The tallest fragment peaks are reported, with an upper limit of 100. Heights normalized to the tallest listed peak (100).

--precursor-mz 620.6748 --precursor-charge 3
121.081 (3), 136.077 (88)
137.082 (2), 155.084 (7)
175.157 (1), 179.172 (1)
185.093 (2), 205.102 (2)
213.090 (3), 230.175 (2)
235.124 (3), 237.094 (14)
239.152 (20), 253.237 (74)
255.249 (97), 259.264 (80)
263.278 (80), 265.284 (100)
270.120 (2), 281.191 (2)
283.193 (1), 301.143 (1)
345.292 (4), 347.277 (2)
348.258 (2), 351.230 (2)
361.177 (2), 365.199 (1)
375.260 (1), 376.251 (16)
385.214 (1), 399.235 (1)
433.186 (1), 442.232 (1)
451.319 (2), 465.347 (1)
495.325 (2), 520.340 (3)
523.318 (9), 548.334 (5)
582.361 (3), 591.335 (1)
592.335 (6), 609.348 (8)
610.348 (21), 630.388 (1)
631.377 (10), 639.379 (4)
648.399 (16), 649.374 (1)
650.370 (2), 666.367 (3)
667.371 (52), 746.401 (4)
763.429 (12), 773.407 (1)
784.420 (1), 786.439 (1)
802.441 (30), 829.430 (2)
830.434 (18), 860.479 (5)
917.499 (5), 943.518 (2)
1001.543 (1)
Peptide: (tmtpro)-AFSGYLGPDQS(-h2o)K(tmtpro)
P(correct): 90%
Modifications: a TMTpro tag on the N-terminus, dehydration on S11 and a TMTpro tag on K12
Theoretical neutral mass: 1859.0074 Da
Mass error: -2.6 ppm
Bond coverage: 11 of 11
Explained peaks:
- y1, 451.319
- y2, 520.340
- y3, 648.399
- y4, 763.429
- y5, 860.479
- y6, 917.499
- b1, 376.251
- b2, 523.318
- b3, 610.348
- b4, 667.371
- b5, 830.434
- b6, 943.518
- y3-H2O, 630.388
- y3-NH3, 631.377
- y4-NH3, 746.401
- b3-H2O, 592.335
- a1, 348.258
- a2, 495.325
- a3, 582.361
- a4, 639.379
- a5, 802.441
- Y immonium, 136.077
- Y immonium+i, 137.082

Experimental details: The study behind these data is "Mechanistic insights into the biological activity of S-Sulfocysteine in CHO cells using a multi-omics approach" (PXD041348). Derived from Cricetulus griseus. Experimental condition: run type: fraction series; strain: CHO-K1 GS; material: cells; extract: tryptic peptides, high pH reversed-phase fraction; fraction: fraction 3. Proteolytic enzyme: trypsin. Measured on timsTOF Pro.